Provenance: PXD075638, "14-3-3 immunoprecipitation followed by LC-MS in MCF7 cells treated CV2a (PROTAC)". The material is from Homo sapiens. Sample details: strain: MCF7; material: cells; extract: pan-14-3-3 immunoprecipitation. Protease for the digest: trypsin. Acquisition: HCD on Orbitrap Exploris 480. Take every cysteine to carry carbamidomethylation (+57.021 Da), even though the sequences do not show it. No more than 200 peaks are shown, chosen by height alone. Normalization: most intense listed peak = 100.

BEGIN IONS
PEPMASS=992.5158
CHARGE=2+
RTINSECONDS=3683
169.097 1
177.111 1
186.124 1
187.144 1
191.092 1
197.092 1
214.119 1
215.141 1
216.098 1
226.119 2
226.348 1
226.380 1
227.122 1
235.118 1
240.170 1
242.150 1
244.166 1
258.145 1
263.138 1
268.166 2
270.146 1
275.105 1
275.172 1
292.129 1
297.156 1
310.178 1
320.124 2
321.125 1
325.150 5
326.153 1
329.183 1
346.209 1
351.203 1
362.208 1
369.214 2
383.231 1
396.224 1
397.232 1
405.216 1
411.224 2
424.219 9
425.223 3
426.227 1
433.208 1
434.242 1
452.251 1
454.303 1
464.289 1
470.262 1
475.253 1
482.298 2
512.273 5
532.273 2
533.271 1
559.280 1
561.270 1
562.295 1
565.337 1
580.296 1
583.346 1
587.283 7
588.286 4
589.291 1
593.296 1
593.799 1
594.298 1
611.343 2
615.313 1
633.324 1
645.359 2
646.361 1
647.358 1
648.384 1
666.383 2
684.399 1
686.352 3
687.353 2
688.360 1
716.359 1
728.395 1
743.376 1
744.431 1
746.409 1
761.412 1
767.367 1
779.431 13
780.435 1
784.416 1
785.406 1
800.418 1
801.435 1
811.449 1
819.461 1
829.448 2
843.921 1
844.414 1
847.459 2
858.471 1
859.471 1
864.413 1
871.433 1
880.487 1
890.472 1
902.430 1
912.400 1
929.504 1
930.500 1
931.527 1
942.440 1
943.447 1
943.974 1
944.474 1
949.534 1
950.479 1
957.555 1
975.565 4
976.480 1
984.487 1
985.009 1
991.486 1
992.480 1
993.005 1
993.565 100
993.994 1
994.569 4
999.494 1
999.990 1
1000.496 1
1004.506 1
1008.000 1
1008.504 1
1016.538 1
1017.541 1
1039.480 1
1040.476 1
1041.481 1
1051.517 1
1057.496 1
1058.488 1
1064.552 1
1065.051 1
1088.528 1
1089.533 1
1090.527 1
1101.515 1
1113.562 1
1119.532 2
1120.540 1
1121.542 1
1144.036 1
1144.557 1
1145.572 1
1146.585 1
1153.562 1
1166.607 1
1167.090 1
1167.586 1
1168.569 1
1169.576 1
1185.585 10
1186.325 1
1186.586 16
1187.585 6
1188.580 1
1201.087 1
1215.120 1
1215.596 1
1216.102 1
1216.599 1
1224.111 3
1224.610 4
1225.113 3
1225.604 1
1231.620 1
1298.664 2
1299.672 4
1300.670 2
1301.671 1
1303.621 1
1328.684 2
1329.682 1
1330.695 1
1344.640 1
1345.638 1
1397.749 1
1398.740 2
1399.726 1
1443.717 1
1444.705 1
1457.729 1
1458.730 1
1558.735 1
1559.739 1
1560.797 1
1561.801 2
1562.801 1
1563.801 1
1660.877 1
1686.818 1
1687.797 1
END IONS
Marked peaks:
1088.53 → y(9)
1185.59 → y(10) +P
593.30 → y(10) 2+
1298.66 → y(11) +L
1397.75 → y(12) +V
1560.80 → y(13) +Y
197.09 → b(2) +(fo)-AP
325.15 → b(3) +Q
424.22 → b(4) +V
587.28 → b(5) +Y
686.35 → b(6) +V
1168.57 → y(10)-NH3
169.10 → a(2)
297.16 → a(3)
396.22 → a(4)
362.21 → int. VYV
326.15 → b(3) M+1
425.22 → b(4) M+1
426.23 → b(4) M+2
588.29 → b(5) M+1
589.29 → b(5) M+2
593.80 → y(10) 2+ M+1
594.30 → y(10) 2+ M+2
687.35 → b(6) M+1
688.36 → b(6) M+2
1089.53 → y(9) M+1
1090.53 → y(9) M+2
1169.58 → y(10)-NH3 M+1
Top candidate: (fo)-APQVYVLPPPEEEMTKK
How sure: 40%
Next best: none found